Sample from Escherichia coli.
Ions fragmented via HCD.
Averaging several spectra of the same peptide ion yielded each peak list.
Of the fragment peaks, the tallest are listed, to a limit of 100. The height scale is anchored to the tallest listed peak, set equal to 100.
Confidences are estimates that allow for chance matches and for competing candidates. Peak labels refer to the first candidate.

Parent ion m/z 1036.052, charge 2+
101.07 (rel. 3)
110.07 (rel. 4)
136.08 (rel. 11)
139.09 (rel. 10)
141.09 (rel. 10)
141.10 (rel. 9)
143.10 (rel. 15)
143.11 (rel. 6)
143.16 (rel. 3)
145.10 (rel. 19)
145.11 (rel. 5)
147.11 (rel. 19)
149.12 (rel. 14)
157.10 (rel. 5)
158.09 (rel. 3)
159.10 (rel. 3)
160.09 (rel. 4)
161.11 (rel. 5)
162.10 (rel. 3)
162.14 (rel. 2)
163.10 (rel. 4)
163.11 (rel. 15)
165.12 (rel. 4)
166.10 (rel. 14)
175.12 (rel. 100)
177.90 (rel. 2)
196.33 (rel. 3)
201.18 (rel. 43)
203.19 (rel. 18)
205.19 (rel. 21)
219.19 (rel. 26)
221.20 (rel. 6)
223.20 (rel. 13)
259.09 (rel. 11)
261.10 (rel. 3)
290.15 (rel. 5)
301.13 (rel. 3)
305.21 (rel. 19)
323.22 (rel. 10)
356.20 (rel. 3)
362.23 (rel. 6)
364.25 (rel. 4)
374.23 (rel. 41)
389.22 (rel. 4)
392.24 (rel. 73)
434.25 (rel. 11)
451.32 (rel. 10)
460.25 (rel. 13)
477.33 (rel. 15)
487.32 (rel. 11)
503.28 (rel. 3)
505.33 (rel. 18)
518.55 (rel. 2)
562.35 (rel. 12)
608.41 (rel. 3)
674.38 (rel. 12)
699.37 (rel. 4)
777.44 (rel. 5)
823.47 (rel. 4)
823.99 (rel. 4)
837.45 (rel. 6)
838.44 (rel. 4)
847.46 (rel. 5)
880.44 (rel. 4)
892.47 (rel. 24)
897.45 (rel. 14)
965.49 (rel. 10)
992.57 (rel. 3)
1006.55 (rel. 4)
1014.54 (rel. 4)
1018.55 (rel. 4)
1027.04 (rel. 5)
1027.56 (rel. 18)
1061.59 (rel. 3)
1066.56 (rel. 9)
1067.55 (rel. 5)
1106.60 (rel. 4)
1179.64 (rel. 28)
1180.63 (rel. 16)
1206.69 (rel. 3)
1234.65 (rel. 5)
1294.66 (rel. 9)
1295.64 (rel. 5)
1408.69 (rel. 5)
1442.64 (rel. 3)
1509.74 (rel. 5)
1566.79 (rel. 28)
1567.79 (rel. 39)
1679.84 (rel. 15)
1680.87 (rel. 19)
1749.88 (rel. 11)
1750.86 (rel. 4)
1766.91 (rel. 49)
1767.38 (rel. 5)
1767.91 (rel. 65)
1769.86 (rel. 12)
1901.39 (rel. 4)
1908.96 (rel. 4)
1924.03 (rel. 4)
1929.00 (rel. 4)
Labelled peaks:
- Imm-Q, 101.07
- Imm-Y, 136.08
- y1-NH3, 158.09
- y1, 175.12
- y2, 290.15
- tag ion, 305.21
- a1, 364.25
- y3, 389.22
- b1, 392.24
- y4, 460.25
- a2, 477.33
- b2-H2O, 487.32
- b2, 505.33
- b3, 562.35
- y6, 674.38
- b5, 777.44
- y7, 837.45
- y7 M+1, 838.44
- b6, 892.47
- y8, 965.49
- parent-H2O++, 1027.04
- parent-NH3++, 1027.56
- y9, 1066.56
- y9 M+1, 1067.55
- b8, 1106.60
- y10, 1179.64
- y10 M+1, 1180.63
- b9, 1234.65
- y11, 1294.66
- y12, 1408.69
- y13, 1509.74
- y14, 1566.79
- y14 M+1, 1567.79
- y15, 1679.84
Candidates:
- (+304.21)-SIGTNDLTQYTLAVDR (prob. 0.99)
Mods: an iTRAQ 8-plex tag on the N-terminus